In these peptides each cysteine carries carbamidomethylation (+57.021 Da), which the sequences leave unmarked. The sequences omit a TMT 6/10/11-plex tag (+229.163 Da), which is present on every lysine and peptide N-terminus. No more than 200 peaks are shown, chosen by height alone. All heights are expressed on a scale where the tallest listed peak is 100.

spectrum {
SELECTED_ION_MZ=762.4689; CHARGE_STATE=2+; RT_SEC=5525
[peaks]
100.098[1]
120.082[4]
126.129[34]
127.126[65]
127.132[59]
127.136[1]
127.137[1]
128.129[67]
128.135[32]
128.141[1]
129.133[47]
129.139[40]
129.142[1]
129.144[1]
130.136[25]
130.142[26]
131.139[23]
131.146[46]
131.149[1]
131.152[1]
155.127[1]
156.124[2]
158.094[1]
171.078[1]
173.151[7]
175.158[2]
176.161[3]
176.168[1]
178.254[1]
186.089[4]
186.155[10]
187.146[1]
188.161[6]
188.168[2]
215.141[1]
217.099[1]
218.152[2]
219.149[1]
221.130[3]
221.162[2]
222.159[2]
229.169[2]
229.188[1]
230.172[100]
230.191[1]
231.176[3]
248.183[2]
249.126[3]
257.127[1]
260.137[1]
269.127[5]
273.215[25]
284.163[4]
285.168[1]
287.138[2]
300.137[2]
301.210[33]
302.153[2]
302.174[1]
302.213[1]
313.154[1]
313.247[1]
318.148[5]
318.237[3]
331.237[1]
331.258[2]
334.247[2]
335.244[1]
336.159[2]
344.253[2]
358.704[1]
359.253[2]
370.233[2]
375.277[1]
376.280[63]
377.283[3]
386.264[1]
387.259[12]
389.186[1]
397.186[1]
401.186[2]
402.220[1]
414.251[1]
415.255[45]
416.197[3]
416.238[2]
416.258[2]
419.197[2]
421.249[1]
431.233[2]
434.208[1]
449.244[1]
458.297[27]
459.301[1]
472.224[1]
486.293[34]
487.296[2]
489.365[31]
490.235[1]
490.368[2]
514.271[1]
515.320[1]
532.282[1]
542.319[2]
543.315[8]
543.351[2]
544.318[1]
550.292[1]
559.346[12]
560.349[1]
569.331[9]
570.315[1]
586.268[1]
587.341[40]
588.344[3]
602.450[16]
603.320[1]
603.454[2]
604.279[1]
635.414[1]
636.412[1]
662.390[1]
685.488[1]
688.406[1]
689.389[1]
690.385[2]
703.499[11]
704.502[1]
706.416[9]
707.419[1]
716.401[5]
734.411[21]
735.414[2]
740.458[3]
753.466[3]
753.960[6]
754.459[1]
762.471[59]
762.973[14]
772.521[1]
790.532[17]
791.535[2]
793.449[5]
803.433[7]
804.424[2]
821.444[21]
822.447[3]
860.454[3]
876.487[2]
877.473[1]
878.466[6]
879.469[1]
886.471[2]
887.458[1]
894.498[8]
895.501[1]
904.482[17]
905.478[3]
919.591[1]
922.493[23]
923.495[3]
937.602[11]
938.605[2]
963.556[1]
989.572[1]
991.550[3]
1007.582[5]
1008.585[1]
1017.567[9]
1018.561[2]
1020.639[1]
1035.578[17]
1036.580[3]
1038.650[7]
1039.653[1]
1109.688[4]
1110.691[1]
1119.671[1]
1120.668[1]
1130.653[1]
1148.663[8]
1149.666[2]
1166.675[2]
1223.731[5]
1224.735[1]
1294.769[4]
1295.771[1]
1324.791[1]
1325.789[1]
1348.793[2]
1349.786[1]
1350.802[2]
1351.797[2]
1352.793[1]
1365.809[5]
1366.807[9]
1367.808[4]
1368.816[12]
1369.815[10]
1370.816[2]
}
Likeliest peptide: ANATFSTLIK
Match confidence: 0.99
Elemental formula: C64[13C]8H120N14[15N]2O19 | Intensity explained: 87% | From protein: FAD linked oxidase domain protein (Dhaf_4383, B8FVI6) | Species: Desulfitobacterium hafniense | Precursor neutral mass: 1522.923 Da
Assigned peaks: 120.082 immonium F; 126.129 reporter; 127.126 reporter; 127.132 reporter; 127.136 reporter; 127.137 reporter; 128.129 reporter; 128.135 reporter; 128.141 reporter; 129.133 reporter; 129.139 reporter; 129.142 reporter; 129.144 reporter; 130.136 reporter; 130.142 reporter; 131.139 reporter; 131.146 reporter; 131.149 reporter; 131.152 reporter; 158.094 internal NA-CO; 186.089 internal NA; 187.146 internal TL-CO; 215.141 internal TL; 221.130 internal TF-CO; 230.172 whole tag; 231.176 whole tag isotope; 249.126 internal TF; 269.127 internal NAT-H2O; 273.215 a1; 284.163 internal STL-H2O; 285.168 internal STL-H2O isotope; 287.138 internal NAT; 301.210 b1; 302.174 internal STL; 302.213 b1 isotope; 318.148 internal TFS-H2O; 336.159 internal TFS; 359.253 y1-NH3; 376.280 y1; 377.283 y1 isotope; 387.259 a2; 415.255 b2; 416.258 b2 isotope; 434.208 internal NATF; 449.244 internal FSTL; 458.297 a3; 459.301 a3 isotope; 486.293 b3; 487.296 b3 isotope; 489.365 y2; 490.368 y2 isotope; 559.346 a4; 560.349 a4 isotope; 569.331 b4-H2O; 570.315 b4-NH3; 587.341 b4; 588.344 b4 isotope; 602.450 y3; 603.454 y3 isotope; 685.488 y4-H2O; 703.499 y4; 704.502 y4 isotope; 706.416 a5; 707.419 a5 isotope; 716.401 b5-H2O; 734.411 b5; 735.414 b5 isotope; 753.466 precursor-H2O++; 753.960 precursor-NH3++; 754.459 precursor-NH3++ isotope; 762.471 precursor++; 762.973 precursor++ isotope; 772.521 y5-H2O; 790.532 y5; 791.535 y5 isotope; 793.449 a6; 803.433 b6-H2O; 804.424 b6-NH3; 821.444 b6; 822.447 b6 isotope; 894.498 a7; 895.501 a7 isotope; 904.482 b7-H2O; 905.478 b7-H2O isotope; 919.591 y6-H2O; 922.493 b7; 923.495 b7 isotope; 937.602 y6; 938.605 y6 isotope; 1007.582 a8; 1008.585 a8 isotope; 1017.567 b8-H2O; 1020.639 y7-H2O; 1035.578 b8; 1036.580 b8 isotope; 1038.650 y7; 1039.653 y7 isotope; 1109.688 y8; 1110.691 y8 isotope; 1120.668 a9; 1130.653 b9-H2O; 1148.663 b9; 1149.666 b9 isotope; 1223.731 y9; 1224.735 y9 isotope

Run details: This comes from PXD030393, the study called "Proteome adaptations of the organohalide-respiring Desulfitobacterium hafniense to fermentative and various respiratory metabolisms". This sample is of Desulfitobacterium hafniense DCB-2 origin. The sample was digested using trypsin. Peptides were fragmented with HCD and the spectra were recorded on Orbitrap Fusion Lumos.